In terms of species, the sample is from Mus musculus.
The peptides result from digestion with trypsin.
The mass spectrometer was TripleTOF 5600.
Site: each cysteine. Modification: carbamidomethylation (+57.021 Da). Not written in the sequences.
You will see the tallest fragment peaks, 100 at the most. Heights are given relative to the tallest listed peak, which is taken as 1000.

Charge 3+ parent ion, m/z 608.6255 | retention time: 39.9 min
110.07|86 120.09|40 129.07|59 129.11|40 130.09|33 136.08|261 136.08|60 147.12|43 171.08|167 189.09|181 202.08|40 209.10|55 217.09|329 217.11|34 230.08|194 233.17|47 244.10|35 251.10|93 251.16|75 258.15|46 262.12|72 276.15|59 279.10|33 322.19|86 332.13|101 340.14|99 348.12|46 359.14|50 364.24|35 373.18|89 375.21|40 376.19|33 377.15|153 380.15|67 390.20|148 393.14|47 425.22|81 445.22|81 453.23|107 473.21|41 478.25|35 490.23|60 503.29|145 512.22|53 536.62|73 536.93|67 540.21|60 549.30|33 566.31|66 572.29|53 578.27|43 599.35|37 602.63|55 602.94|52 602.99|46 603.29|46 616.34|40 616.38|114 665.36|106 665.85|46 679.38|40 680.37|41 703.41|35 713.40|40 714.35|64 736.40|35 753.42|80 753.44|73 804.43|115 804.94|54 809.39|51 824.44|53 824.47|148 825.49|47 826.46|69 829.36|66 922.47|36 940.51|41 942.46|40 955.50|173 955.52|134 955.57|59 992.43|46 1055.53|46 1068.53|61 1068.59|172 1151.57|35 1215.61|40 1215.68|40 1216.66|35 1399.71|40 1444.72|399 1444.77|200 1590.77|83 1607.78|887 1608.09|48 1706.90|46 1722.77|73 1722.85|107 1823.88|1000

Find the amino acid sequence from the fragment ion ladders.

Precursor m/z 608.6255, charge 3+, neutral mass 1822.855 Da.

y-ion ladder, read starting at the C-terminus, from H2O plus a proton (19.018):
y1 147.12: +128.10 = K
y2 276.15: +129.03 = E
y3 390.20: +114.05 = N
y4 503.29: +113.09 = L/I
y5 616.38: +113.09 = L/I
y7 824.47: +208.09 = perhaps A + H (order unknown)
y8 955.50: +131.03 = M
y9 1068.59: +113.09 = L/I
y10 1215.68: +147.09 = F
y ion 1722.85: +507.17 = an unread stretch
From the end of the y ladder to the whole peptide (MH+): 101.01 = T

b ladder as read from the N-terminus, with a proton (1.007) as the base:
b2 217.09: +216.08 = perhaps D + T, or E + S (order unknown)
b3 380.15: +163.06 = Y

Across the two ladders, b 217.09 to the complement of y 1722.85: 115.07 = D
Across the two ladders, b 380.15 to the complement of y 1215.68: 229.04 = an unread stretch

What the steps support is TDY{229.04}FLM{208.09}LLNEK; they leave the rest open. Each L may be isoleucine.

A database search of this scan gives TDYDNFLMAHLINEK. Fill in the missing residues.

Gap 229.04 -> DN (229.070)
Gap 208.09 -> AH (208.096)
The whole peptide comes to 1822.856 Da, against 1822.855 measured.

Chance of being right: 99%
Explained peaks:
Imm-H: 110.07
Imm-Y: 136.08
y1: 147.12
a2: 189.09
int. DN-CO: 202.08
int. AH: 209.10
b2: 217.09
int. DN: 230.08
int. NE: 244.10
y2-H2O: 258.15
int. NF: 262.12
y2: 276.15
int. MAH: 340.14
int. HLI: 364.24
y3-NH3: 373.18
int. NFL: 375.21
int. DNF: 377.15
b3: 380.15
y3: 390.20
int. YDN: 393.14
int. LMAH: 453.23
y8^2: 478.25
int. DNFL: 490.23
y4: 503.29
int. YDNF: 540.21
y5-NH3: 599.35
prec-H2O^3: 602.63
prec-NH3^3: 602.94
y5: 616.38
y11^2: 665.36
y12-NH3^2: 714.35
y6-NH3: 736.40
y6: 753.42
y7: 824.47
y8: 955.50
y9: 1068.59
y10: 1215.68
y12: 1444.72
y13-NH3: 1590.77
y13: 1607.78
y14: 1722.85
prec: 1823.88